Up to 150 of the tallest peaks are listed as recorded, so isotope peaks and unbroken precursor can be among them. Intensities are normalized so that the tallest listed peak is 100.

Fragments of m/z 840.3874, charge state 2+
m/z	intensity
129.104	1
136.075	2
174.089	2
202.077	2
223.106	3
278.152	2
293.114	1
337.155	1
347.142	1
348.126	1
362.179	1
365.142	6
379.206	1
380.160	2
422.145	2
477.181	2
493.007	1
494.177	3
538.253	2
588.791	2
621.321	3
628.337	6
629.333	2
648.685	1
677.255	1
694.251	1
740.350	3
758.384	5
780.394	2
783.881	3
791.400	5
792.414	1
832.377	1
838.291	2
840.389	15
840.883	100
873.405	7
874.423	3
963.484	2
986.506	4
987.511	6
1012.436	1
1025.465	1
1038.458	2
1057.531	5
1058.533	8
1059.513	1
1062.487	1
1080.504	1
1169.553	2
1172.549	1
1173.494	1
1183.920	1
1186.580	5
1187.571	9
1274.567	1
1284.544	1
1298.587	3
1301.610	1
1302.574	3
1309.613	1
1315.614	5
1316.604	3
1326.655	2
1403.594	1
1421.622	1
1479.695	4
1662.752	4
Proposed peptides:
#1 NSYEEALDHLETMK - 0.90
Modifications: none | Calculated monoisotopic mass: 1678.7509 Da
Fragment ions:
immonium Y: 136.075
a2+: 174.089
b2+: 202.077
y2+: 278.152
a3+: 337.155
b3-H2O+: 347.142
y3-NH3+: 362.179
b3+: 365.142
y3+: 379.206
b4+: 494.177
y5+: 621.321
b6-NH3+: 677.255
b6+: 694.251
y6+: 758.384
y7+: 873.405
y8+: 986.506
y9+: 1057.531
y10-NH3+: 1169.553
y10+: 1186.580
b11-NH3+: 1284.544
y11-NH3+: 1298.587
y11+: 1315.614

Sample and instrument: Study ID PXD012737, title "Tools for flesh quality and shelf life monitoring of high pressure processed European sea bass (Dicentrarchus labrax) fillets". Species of origin: Dicentrarchus labrax. Digestion: trypsin. Mass spectrometer: TripleTOF 5600.